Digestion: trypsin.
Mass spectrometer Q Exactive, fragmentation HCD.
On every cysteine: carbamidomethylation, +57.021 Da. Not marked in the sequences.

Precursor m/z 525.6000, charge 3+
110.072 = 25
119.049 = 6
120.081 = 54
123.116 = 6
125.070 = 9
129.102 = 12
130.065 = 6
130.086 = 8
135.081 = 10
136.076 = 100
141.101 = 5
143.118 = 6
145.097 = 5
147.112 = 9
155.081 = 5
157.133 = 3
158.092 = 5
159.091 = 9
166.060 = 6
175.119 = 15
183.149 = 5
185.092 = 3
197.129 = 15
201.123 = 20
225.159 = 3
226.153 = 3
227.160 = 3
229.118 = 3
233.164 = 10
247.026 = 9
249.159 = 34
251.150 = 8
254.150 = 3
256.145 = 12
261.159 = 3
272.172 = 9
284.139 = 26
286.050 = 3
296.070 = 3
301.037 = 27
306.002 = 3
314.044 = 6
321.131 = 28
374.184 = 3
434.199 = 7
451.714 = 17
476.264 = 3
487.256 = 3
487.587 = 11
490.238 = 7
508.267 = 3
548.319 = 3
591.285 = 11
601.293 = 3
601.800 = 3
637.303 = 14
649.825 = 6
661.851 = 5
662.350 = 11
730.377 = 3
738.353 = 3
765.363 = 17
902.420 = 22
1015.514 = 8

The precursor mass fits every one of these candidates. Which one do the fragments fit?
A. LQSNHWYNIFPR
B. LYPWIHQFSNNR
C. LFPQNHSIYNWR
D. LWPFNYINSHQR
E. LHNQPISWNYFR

Answer: B
b and y ions that find a matching peak: 2 for A, 10 for B, 2 for C, 1 for D and 2 for E.

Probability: 0.99
Fragment annotation: 110.072 (Imm-H); 120.081 (Imm-F); 136.076 (Imm-Y); 158.092 (y1-NH3); 159.091 (Imm-W); 175.119 (y1); 249.159 (a2); 251.150 (internal IH); 256.145 (internal PW-CO); 284.139 (internal PW); 374.184 (y6-H2O++); 451.714 (y7++); 490.238 (y4); 508.267 (y8++); 601.293 (y9++); 601.800 (y9++ M+1); 637.303 (y5); 649.825 (y10++); 765.363 (y6); 902.420 (y7); 1015.514 (y8)